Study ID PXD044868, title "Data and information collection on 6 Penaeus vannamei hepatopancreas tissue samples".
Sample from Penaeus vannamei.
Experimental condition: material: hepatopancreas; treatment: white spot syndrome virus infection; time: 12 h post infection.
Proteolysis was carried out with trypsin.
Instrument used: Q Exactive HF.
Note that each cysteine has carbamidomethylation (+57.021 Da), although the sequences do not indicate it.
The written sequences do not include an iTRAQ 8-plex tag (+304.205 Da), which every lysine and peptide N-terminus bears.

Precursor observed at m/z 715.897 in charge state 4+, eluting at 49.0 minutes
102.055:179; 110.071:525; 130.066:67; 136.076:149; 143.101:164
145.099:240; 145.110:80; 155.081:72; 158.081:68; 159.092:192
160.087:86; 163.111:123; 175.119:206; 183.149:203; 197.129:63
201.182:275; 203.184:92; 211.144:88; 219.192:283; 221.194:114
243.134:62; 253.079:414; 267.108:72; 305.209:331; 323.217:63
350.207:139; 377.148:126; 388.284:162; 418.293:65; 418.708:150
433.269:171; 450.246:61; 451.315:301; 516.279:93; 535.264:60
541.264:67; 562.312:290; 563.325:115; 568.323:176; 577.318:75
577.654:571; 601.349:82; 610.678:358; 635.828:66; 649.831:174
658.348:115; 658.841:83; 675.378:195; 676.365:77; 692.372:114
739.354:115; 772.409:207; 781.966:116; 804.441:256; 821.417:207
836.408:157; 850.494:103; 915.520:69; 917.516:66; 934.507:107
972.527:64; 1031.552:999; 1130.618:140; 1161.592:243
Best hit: QELELDEHKVPIEELFQR 99%
Calculated mass: 2859.5592 Da; Explained intensity: 52%; Backbone bonds with an ion: 14 of 17; Residues whose order the peaks leave open: L3-E4, D6-E7, F16-Q17
Ion assignments:
175.119 → y1
450.246 → y3
563.325 → y4
692.372 → y5
821.417 → y6
934.507 → y7
1031.552 → y8
516.279 → y8²⁺
1130.618 → y9
781.966 → y10²⁺
850.494 → y11²⁺
972.527 → y13²⁺
433.269 → b1
562.312 → b2
804.441 → b4
917.516 → b5
1161.592 → b7
649.831 → b8²⁺
577.654 → b9³⁺
915.520 → b10²⁺
610.678 → b10³⁺
183.149 → internal PI-CO
197.129 → internal VP
211.144 → internal PI
243.134 → internal EL
267.108 → internal EH
102.055 → imm. E
110.071 → imm. H